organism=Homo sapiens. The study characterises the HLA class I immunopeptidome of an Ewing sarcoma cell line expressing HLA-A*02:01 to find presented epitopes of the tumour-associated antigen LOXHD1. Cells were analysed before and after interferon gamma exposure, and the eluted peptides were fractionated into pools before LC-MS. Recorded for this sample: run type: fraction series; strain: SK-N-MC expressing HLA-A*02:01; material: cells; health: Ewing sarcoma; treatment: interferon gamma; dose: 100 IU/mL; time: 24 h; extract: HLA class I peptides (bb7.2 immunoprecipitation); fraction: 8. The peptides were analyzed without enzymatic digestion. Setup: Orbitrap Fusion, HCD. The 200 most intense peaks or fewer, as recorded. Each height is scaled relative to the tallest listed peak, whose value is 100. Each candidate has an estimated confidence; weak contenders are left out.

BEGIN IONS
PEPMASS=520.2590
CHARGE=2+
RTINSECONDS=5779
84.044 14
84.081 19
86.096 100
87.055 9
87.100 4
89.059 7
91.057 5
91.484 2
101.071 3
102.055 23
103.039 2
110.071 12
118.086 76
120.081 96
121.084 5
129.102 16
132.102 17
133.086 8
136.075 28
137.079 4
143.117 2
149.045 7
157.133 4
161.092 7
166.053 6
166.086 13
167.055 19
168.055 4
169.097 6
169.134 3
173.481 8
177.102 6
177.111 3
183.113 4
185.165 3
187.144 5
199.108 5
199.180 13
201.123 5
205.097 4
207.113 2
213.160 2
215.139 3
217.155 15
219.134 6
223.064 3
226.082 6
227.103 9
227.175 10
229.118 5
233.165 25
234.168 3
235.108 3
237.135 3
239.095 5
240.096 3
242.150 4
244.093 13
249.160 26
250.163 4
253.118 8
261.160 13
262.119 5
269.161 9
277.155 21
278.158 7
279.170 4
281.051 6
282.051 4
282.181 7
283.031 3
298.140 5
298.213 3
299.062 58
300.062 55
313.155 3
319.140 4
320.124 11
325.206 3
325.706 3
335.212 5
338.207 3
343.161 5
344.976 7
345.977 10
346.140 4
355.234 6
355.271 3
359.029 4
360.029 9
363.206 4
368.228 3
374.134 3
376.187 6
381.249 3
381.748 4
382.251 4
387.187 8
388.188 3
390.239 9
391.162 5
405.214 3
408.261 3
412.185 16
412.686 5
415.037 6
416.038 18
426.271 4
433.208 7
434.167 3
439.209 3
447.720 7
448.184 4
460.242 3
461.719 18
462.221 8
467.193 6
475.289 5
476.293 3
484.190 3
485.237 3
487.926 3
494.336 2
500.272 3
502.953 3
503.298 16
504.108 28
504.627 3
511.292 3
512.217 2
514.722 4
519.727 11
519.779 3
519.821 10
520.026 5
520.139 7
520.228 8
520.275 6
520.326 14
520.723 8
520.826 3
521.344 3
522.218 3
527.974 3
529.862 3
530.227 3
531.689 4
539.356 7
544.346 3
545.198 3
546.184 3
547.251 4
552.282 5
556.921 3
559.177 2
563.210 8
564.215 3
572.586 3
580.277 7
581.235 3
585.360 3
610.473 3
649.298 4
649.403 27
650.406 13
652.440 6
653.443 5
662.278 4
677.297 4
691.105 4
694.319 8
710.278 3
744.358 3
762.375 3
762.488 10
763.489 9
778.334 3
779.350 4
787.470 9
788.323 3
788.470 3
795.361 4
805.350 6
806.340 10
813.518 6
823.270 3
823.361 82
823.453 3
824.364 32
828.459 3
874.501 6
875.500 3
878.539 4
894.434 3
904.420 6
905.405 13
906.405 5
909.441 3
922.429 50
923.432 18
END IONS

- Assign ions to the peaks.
  118.086: y1 +V, 217.155: y2 +V, 460.242: y4 +NE, 779.350: y7 +DGF, 261.160: b2 +FL, 376.187: b3 +D, 433.208: b4 +G, 580.277: b5 +F, 694.319: b6 +N, 823.361: b7 +E, 922.429: b8 +V, 677.297: b6-NH3, 805.350: b7-H2O, 806.340: b7-NH3, 904.420: b8-H2O, 905.405: b8-NH3, 233.165: a2, 405.214: a4, 552.282: a5, 795.361: a7, 894.434: a8, 319.140: internal GFN, 320.124: internal DGF, 343.161: internal NEV, 391.162: internal FNE, 434.167: internal DGFN, 448.184: internal GFNE, 84.044: immonium E-H2O, 86.096: immonium L/I, 87.055: immonium N, 102.055: immonium E, 120.081: immonium F, 87.100: immonium L/I iso1, 121.084: immonium F iso1, 234.168: a2 iso1, 824.364: b7 iso1, 906.405: b8-NH3 iso1, 923.432: b8 iso1

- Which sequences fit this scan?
  FLDGFNEVV
ID confidence: very high
Alternative assignments: -

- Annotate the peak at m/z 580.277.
  Identity of m/z 580.277: b5 - the first 5 residues (FLDGF), charge 1+.